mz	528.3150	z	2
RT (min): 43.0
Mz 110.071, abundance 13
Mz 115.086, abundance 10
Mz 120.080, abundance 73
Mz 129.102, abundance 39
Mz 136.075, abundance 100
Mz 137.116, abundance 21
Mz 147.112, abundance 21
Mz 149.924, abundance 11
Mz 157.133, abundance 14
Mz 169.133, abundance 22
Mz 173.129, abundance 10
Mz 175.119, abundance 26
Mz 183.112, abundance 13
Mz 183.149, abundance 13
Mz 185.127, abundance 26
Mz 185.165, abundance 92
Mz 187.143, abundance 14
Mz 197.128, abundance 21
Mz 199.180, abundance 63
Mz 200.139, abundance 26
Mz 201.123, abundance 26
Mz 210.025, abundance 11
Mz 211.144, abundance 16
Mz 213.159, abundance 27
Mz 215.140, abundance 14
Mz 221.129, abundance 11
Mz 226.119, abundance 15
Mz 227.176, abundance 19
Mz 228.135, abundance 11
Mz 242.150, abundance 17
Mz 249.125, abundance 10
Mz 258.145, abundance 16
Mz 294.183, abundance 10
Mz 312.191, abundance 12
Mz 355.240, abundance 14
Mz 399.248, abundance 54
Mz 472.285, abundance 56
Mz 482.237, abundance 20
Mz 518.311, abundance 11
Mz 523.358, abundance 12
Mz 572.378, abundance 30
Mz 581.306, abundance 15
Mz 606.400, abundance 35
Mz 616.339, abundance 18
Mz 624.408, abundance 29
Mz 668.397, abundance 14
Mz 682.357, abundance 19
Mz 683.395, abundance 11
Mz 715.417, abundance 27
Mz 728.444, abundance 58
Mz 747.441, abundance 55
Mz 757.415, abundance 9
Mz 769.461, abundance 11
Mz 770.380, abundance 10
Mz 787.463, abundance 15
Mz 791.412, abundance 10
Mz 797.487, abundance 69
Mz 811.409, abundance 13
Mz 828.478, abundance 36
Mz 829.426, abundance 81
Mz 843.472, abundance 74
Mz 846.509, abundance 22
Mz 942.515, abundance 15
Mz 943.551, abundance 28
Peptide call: NIIVQFGVR(+10) 30%; else none of these 70%
Assignments:
Mz 110.071, abundance 13, label ?
Mz 115.086, abundance 10, label ?
Mz 120.080, abundance 73, label F immonium
Mz 129.102, abundance 39, label ?
Mz 136.075, abundance 100, label ?
Mz 137.116, abundance 21, label ?
Mz 147.112, abundance 21, label ?
Mz 149.924, abundance 11, label ?
Mz 157.133, abundance 14, label ?
Mz 169.133, abundance 22, label ?
Mz 173.129, abundance 10, label ?
Mz 175.119, abundance 26, label ?
Mz 183.112, abundance 13, label ?
Mz 183.149, abundance 13, label ?
Mz 185.127, abundance 26, label y1
Mz 185.165, abundance 92, label ?
Mz 187.143, abundance 14, label ?
Mz 197.128, abundance 21, label ?
Mz 199.180, abundance 63, label ?
Mz 200.139, abundance 26, label a2
Mz 201.123, abundance 26, label ?
Mz 210.025, abundance 11, label ?
Mz 211.144, abundance 16, label ?
Mz 213.159, abundance 27, label ?
Mz 215.140, abundance 14, label ?
Mz 221.129, abundance 11, label ?
Mz 226.119, abundance 15, label ?
Mz 227.176, abundance 19, label ?
Mz 228.135, abundance 11, label b2
Mz 242.150, abundance 17, label ?
Mz 249.125, abundance 10, label ?
Mz 258.145, abundance 16, label ?
Mz 294.183, abundance 10, label ?
Mz 312.191, abundance 12, label ?
Mz 355.240, abundance 14, label ?
Mz 399.248, abundance 54, label ?
Mz 472.285, abundance 56, label ?
Mz 482.237, abundance 20, label ?
Mz 518.311, abundance 11, label ?
Mz 523.358, abundance 12, label ?
Mz 572.378, abundance 30, label ?
Mz 581.306, abundance 15, label ?
Mz 606.400, abundance 35, label ?
Mz 616.339, abundance 18, label y5
Mz 624.408, abundance 29, label ?
Mz 668.397, abundance 14, label ?
Mz 682.357, abundance 19, label ?
Mz 683.395, abundance 11, label ?
Mz 715.417, abundance 27, label b6
Mz 728.444, abundance 58, label ?
Mz 747.441, abundance 55, label ?
Mz 757.415, abundance 9, label ?
Mz 769.461, abundance 11, label ?
Mz 770.380, abundance 10, label ?
Mz 787.463, abundance 15, label ?
Mz 791.412, abundance 10, label ?
Mz 797.487, abundance 69, label ?
Mz 811.409, abundance 13, label ?
Mz 828.478, abundance 36, label ?
Mz 829.426, abundance 81, label ?
Mz 843.472, abundance 74, label ?
Mz 846.509, abundance 22, label ?
Mz 942.515, abundance 15, label ?
Mz 943.551, abundance 28, label ?

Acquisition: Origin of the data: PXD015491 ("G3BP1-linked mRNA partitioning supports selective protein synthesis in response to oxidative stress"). The biological source of the sample is Homo sapiens. Sample details: strain: PC-3; material: cells; extract: streptavidin pull-down of APEX-biotinylated proteins; silac mix: light empty-vector APEX control and heavy APEX-G3BP1. The digesting enzyme was trypsin. The instrument was Orbitrap Fusion Lumos, and the fragmentation method was HCD.